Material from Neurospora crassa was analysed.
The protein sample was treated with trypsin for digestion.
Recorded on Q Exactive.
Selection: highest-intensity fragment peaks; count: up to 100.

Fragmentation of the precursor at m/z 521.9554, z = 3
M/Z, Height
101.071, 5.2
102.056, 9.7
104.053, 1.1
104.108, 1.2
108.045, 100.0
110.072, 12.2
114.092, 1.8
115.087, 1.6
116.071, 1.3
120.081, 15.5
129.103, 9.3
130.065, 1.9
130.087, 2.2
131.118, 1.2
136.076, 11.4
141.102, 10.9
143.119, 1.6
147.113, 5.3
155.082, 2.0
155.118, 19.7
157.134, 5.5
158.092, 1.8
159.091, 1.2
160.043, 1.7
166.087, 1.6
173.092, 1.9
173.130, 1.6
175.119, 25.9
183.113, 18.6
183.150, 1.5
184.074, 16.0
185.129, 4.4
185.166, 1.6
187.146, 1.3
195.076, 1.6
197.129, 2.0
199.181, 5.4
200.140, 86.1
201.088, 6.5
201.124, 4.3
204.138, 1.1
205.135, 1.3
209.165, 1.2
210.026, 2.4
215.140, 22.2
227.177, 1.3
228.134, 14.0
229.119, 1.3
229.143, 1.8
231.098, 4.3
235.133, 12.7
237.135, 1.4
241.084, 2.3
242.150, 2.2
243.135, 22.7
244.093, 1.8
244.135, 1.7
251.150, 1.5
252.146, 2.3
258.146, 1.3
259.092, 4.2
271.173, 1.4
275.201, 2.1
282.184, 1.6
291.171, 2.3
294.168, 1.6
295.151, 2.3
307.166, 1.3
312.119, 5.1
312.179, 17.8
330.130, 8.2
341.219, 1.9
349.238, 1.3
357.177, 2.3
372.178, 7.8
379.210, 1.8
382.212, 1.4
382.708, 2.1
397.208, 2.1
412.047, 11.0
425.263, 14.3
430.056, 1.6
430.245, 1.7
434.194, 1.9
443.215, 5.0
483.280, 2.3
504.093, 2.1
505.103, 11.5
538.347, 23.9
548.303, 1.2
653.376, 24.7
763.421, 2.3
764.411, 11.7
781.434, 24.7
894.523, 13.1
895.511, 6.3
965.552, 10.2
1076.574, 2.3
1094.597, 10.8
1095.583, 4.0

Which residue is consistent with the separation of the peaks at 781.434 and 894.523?
Gap 113.089: leucine or isoleucine (L/I), residue mass 113.084.

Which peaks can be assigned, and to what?
y1+ = 175.119, y2+ = 312.179, y3+ = 425.263, y4+ = 538.347, y5+ = 653.376, y6+ = 781.434, y7+ = 894.523, y8+ = 965.552, y8++ = 483.280, y9+ = 1094.597, b2+ = 228.134, b3+ = 341.219, y1-NH3+ = 158.092, y2-H2O+ = 294.168, y2-NH3+ = 295.151, y6-H2O+ = 763.421, y6-NH3+ = 764.411, y6-H2O++ = 382.212, y6-NH3++ = 382.708, a2+ = 200.140, internal-AL-CO = 157.134, internal-EA-CO = 173.092, internal-AL = 185.129, internal-IL-CO = 199.181, internal-EA = 201.088, internal-DL-CO = 201.124, internal-LE-CO = 215.140, internal-IL = 227.177, internal-DL = 229.119, internal-EE-CO = 231.098, internal-EE-H2O = 241.084, internal-LQ = 242.150, internal-LE = 243.135, internal-QD = 244.093, internal-IH = 251.150, internal-EE = 259.092, internal-EEA-H2O = 312.119, internal-EEA = 330.130, internal-LQD = 357.177, internal-LEE = 372.178, internal-LEEA = 443.215, immonium Q = 101.071, immonium E = 102.056, immonium H = 110.072

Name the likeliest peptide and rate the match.
NILEEALQDLIHR (99%)

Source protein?
Rho guanyl nucleotide exchange factor (cdc24, Q7S4Y3), residues 415 to 427.

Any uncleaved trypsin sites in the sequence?
No missed cleavages.